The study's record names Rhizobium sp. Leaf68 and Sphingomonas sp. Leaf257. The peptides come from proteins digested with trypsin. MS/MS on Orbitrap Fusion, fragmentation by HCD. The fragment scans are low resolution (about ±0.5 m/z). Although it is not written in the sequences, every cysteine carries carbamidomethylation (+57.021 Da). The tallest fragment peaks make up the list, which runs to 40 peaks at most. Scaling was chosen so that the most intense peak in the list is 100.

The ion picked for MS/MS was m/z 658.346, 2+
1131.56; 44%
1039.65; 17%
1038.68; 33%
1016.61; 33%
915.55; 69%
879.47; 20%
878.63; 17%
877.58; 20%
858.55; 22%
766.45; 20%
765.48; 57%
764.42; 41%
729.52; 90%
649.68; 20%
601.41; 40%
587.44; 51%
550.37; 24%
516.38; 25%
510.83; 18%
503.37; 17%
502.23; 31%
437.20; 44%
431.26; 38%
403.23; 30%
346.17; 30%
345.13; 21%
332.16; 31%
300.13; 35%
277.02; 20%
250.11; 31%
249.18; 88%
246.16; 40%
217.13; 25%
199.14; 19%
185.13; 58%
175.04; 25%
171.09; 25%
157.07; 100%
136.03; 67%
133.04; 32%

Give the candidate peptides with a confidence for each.
AIDTGEAAALLDR
Probability: 99%

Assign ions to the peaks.
y(1) at 175.04 | y(3) at 403.23 | y(4) at 516.38 | y(5) at 587.44 | y(7) at 729.52 | y(8) at 858.55 | y(9) at 915.55 | y(10) at 1016.61 | y(11) at 1131.56 | b(2) at 185.13 | b(3) at 300.13 | a(2) or y(1)-H2O at 157.07 | parent-H2O 2+ at 649.68

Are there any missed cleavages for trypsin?
Zero.

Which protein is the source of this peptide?
Anthranilate phosphoribosyltransferase (trpD, A0A7Y7QSH1, Sphingomonas sanguinis), residues 314 to 326.